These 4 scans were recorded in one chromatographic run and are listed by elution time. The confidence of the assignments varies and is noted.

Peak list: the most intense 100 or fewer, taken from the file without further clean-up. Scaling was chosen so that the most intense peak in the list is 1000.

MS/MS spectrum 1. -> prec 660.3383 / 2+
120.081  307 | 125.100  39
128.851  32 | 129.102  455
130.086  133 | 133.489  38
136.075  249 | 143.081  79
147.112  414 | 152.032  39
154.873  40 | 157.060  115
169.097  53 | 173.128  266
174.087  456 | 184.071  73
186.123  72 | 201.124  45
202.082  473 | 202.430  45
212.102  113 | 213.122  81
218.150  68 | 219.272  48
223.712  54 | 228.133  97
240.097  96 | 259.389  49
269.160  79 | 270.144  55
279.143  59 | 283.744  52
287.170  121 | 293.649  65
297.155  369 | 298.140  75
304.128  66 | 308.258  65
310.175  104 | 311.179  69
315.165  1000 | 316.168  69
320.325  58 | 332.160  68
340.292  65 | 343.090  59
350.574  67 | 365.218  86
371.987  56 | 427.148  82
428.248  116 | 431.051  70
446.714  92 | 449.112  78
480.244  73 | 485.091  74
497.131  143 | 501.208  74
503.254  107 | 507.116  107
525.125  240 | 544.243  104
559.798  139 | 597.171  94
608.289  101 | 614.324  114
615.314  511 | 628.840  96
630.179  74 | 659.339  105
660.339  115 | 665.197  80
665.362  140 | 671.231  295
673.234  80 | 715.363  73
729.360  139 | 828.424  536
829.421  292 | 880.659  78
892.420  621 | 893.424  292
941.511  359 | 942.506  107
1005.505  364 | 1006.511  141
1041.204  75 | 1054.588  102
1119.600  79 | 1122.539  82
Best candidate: NSLLYK[+57.0215]M[+15.9949]SYK
Estimated confidence: 75%
Precursor neutral mass: 1318.662 Da
Fragment matches: 147.112 [y1] | 310.175 [y2] | 544.243 [y4] | 729.360 [y5] | 892.420 [y6] | 446.714 [y6(2+)] | 1005.505 [y7] | 503.254 [y7(2+)] | 559.798 [y8(2+)] | 202.082 [b2] | 315.165 [b3] | 428.248 [b4] | 129.102 [y1-H2O] | 130.086 [y1-NH3] | 480.244 [y4-CH4SO] | 665.362 [y5-CH4SO] | 828.424 [y6-CH4SO] | 941.511 [y7-CH4SO] | 1054.588 [y8-CH4SO] | 184.071 [b2-H2O] | 297.155 [b3-H2O] | 298.140 [b3-NH3] | 174.087 [a2] | 287.170 [a3] | 660.339 [precursor(2+)] | 173.128 [int. SL-CO] | 201.124 [int. SL] | 136.075 [imm Y] | 316.168 [b3 M+1] | 829.421 [y6-CH4SO M+1] | 893.424 [y6 M+1] | 942.506 [y7-CH4SO M+1] | 1006.511 [y7 M+1]

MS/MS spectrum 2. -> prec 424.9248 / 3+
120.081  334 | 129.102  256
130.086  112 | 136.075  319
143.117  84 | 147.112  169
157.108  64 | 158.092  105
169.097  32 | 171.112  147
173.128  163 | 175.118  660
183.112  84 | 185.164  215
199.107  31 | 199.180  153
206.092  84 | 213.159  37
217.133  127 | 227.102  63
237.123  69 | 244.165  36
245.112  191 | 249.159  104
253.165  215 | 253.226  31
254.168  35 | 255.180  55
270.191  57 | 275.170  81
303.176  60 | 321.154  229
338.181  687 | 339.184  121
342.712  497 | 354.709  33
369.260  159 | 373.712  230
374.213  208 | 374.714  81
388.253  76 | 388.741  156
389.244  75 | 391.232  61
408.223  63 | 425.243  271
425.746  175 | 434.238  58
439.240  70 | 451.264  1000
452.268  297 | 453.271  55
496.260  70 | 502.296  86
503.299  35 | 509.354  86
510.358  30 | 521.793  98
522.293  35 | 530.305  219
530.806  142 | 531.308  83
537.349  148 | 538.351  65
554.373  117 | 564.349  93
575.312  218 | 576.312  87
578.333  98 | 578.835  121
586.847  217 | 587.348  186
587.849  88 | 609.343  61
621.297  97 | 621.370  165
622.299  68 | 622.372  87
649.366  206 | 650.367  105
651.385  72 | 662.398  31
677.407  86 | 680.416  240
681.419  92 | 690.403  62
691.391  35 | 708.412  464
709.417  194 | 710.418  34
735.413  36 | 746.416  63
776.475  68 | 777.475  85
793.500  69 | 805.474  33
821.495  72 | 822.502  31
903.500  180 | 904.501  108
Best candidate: VLRPANGLIYR via the M+1 peak
Estimated confidence: 99%
Modifications: none
Molecular formula: C58H98N18O14
Bond coverage: 9 of 10
Precursor neutral mass: 1271.753 Da (M+1 peak)
Fragment matches: 175.118 [y1] | 338.181 [y2] | 451.264 [y3] | 564.349 [y4] | 621.370 [y5] | 735.413 [y6] | 903.500 [y8] | 530.305 [y9(2+)] | 586.847 [y10(2+)] | 213.159 [b2] | 369.260 [b3] | 537.349 [b5] | 651.385 [b6] | 708.412 [b7] | 354.709 [b7(2+)] | 821.495 [b8] | 157.108 [y1-H2O] | 158.092 [y1-NH3] | 321.154 [y2-NH3] | 434.238 [y3-NH3] | 521.793 [y9-NH3(2+)] | 578.333 [y10-NH3(2+)] | 690.403 [b7-H2O] | 691.391 [b7-NH3] | 185.164 [a2] | 509.354 [a5] | 680.416 [a7] | 793.500 [a8] | 143.117 [int. GL-CO] | 169.097 [int. PA] | 171.112 [int. GL] | 270.191 [int. LR] | 439.240 [int. RPAN] | 136.075 [imm Y] | 339.184 [y2 M+1] | 452.268 [y3 M+1] | 453.271 [y3 M+2] | 510.358 [a5 M+1] | 522.293 [y9-NH3(2+) M+1] | 530.806 [y9(2+) M+1] | 531.308 [y9(2+) M+2] | 538.351 [b5 M+1] | 578.835 [y10-NH3(2+) M+1] | 587.348 [y10(2+) M+1] | 587.849 [y10(2+) M+2] | 622.372 [y5 M+1] | 681.419 [a7 M+1] | 709.417 [b7 M+1] | 710.418 [b7 M+2] | 822.502 [b8 M+1] | 904.501 [y8 M+1]

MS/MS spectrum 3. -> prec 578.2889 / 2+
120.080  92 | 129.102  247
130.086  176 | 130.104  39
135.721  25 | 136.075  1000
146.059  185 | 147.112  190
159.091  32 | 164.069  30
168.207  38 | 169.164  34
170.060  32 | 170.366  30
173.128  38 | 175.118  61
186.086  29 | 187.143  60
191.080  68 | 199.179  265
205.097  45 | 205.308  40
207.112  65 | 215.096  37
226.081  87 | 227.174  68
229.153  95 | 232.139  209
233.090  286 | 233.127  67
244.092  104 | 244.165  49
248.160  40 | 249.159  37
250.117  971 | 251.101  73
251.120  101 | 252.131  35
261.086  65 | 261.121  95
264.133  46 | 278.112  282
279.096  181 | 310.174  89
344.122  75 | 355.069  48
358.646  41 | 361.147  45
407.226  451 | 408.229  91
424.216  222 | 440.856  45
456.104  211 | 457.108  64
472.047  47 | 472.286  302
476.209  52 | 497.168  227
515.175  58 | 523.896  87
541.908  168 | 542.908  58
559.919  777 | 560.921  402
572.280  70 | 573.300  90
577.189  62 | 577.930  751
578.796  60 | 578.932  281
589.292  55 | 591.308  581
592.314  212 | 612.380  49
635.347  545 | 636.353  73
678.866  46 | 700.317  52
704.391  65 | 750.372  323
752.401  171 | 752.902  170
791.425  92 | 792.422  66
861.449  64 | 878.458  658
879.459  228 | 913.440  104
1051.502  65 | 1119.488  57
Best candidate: NYSSLPSPYK
Estimated confidence: 99%
Modifications: none
Molecular formula: C53H78N12O17
Bond coverage: 7 of 9
Precursor neutral mass: 1154.563 Da
Fragment matches: 147.112 [y1] | 310.174 [y2] | 407.226 [y3] | 591.308 [y5] | 704.391 [y6] | 791.425 [y7] | 878.458 [y8] | 278.112 [b2] | 129.102 [y1-H2O] | 130.086 [y1-NH3] | 573.300 [y5-H2O] | 261.086 [b2-NH3] | 250.117 [a2] | 233.090 [int. YS-H2O] | 233.127 [int. PY-CO] | 251.101 [int. YS] | 261.121 [int. PY] | 136.075 [imm Y] | 130.104 [y1-H2O M+1] | 251.120 [a2 M+1] | 408.229 [y3 M+1] | 592.314 [y5 M+1] | 792.422 [y7 M+1] | 879.459 [y8 M+1]

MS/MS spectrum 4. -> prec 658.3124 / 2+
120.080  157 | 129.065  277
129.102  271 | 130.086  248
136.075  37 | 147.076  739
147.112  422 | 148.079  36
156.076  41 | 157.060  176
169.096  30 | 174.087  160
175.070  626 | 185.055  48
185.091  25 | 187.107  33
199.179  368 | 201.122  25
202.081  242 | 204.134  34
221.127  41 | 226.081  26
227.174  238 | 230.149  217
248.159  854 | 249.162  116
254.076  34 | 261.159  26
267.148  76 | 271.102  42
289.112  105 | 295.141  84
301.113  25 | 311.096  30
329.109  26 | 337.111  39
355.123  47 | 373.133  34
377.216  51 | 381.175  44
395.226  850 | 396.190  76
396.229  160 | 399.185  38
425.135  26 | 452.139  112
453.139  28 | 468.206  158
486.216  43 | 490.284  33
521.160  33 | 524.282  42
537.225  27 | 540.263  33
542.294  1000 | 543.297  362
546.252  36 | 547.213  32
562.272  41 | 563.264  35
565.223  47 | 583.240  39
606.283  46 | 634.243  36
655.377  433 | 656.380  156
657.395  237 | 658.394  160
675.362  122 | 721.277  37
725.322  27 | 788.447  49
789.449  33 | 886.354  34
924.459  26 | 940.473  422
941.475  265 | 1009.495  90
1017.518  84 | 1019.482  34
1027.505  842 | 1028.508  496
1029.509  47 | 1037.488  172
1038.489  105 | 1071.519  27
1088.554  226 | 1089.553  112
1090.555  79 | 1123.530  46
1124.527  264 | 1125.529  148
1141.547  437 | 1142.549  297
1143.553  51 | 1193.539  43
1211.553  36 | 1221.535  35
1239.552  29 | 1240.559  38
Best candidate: SSNSD[-18.0106]TSIFFTK
Estimated confidence: 70%
Other possibilities: SSNSDT[-18.0106]SIFFTK, 15%; SSNSDTS[-18.0106]IFFTK, 10%
The doubt is over which residue is modified.
Precursor neutral mass: 1314.610 Da
Fragment matches under the best match: 147.112 [y1] | 248.159 [y2] | 395.226 [y3] | 542.294 [y4] | 655.377 [y5] | 940.473 [y8] | 1027.505 [y9] | 1141.547 [y10] | 175.070 [b2] | 289.112 [b3] | 129.102 [y1-H2O] | 130.086 [y1-NH3] | 230.149 [y2-H2O] | 377.216 [y3-H2O] | 524.282 [y4-H2O] | 1009.495 [y9-H2O] | 1123.530 [y10-H2O] | 1124.527 [y10-NH3] | 562.272 [y10-H2O(2+)] | 1211.553 [y11-NH3] | 606.283 [y11-NH3(2+)] | 157.060 [b2-H2O] | 271.102 [b3-H2O] | 147.076 [a2] | 174.087 [int. SN-CO] | 185.055 [int. SD[-18.0106]] | 201.122 [int. SI] | 202.081 [int. SN] | 261.159 [int. IF] | 267.148 [int. FF-CO] | 295.141 [int. FF] | 373.133 [int. SD[-18.0106]TS] | 396.190 [int. FFT] | 399.185 [int. D[-18.0106]TSI] | 120.080 [imm F] | 148.079 [a2 M+1] | 249.162 [y2 M+1] | 396.229 [y3 M+1] | 543.297 [y4 M+1] | 656.380 [y5 M+1] | 941.475 [y8 M+1] | 1028.508 [y9 M+1] | 1029.509 [y9 M+2] | 1125.529 [y10-NH3 M+1] | 1142.549 [y10 M+1] | 1143.553 [y10 M+2]

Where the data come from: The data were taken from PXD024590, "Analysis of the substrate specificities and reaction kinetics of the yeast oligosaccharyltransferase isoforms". Taxonomy: Saccharomyces cerevisiae. Conditions of this sample: strain: BY4742 derivative; material: purified oligosaccharyltransferase complex; genotype: OST3 complex only (ost6 deletion, OST3 overexpression, OST4-1D4 tag); extract: tryptic peptides, EndoH deglycosylated. Proteins were proteolysed with trypsin. Instrument and fragmentation method: Q Exactive, HCD.